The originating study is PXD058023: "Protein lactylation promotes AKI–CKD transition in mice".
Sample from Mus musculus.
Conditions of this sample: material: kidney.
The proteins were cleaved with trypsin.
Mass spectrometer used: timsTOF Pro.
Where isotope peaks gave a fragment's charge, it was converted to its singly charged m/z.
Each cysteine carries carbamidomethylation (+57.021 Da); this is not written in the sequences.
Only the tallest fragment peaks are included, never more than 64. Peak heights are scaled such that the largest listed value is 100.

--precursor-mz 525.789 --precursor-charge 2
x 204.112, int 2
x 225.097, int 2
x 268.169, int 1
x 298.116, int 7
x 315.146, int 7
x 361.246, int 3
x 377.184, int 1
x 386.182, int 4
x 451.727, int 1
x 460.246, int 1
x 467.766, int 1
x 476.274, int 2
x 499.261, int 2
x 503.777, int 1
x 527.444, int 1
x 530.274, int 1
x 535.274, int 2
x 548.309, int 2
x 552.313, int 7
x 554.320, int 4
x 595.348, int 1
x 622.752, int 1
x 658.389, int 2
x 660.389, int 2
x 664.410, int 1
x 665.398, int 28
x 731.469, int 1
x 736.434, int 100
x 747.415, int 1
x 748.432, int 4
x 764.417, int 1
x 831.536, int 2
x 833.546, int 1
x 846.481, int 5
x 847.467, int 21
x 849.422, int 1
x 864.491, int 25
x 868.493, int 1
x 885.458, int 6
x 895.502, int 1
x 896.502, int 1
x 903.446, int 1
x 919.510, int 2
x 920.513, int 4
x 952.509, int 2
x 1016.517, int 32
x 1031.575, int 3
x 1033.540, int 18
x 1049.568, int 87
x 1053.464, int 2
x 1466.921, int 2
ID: WQAIYK[+86.0368]R (confidence 0.90)
Modified residues: hydroxyisobutyrylation on K6 | Theoretical neutral mass: 1049.5658 Da | Precursor neutral mass: 1049.563 Da
Annotated peaks:
m/z 298.12: b2-NH3
m/z 315.15: b2
m/z 386.18: b3
m/z 499.26: b4
m/z 552.31: y3
m/z 665.40: y4
m/z 736.43: y5
m/z 847.47: y6-NH3
m/z 864.49: y6